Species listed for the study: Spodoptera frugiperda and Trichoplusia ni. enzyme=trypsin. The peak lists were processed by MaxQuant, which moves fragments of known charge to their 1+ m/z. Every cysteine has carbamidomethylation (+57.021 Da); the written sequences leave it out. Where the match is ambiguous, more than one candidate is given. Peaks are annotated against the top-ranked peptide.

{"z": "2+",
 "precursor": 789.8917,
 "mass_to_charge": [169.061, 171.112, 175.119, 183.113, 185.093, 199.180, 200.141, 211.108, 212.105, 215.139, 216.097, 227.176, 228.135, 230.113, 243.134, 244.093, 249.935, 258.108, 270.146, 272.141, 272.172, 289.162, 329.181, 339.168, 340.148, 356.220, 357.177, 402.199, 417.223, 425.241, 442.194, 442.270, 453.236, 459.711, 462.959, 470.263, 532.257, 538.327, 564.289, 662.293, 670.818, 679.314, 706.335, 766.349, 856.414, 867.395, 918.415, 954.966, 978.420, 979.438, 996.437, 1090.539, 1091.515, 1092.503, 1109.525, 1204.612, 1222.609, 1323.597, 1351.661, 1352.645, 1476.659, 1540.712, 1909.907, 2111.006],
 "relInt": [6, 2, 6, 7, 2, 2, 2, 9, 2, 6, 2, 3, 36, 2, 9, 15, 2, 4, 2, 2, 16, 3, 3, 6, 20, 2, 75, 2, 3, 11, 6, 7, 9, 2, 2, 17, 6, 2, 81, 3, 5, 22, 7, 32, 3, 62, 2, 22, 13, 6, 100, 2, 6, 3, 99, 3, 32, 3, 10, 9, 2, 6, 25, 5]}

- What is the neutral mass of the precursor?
  Result 1577.769 Da; calc: (m/z − 1.00728) × 2.

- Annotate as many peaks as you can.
  y1 (175.119), int. LL-CO (199.180), a2 (200.141), b2-NH3 (211.108), int. EL-CO (215.139), int. NE-CO (216.097), int. LL (227.176), b2 (228.135), int. EL (243.134), int. NE (244.093), y2 (289.162), a3 (329.181), b3-H2O (339.168), b3-NH3 (340.148), int. ELL (356.220), b3 (357.177), y3 (417.223), a4 (442.270), b4-NH3 (453.236), b4 (470.263), y4 (564.289), y5-NH3 (662.293), y5 (679.314), y6 (766.349), y7 (867.395), y8-H2O (978.420), y8 (996.437), y9-H2O (1091.515), y9-NH3 (1092.503), y9 (1109.525), y10 (1222.609), y11 (1351.661)

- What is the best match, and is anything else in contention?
  LNELLETSN(+0.98)FQNR (prob. 0.99)

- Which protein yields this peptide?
  Proteasome activator complex subunit 3 isoform X1 (LOC118268860, A0A9R0D430, Spodoptera frugiperda), residues 41 to 53; it is shared, with other genes numbering 1.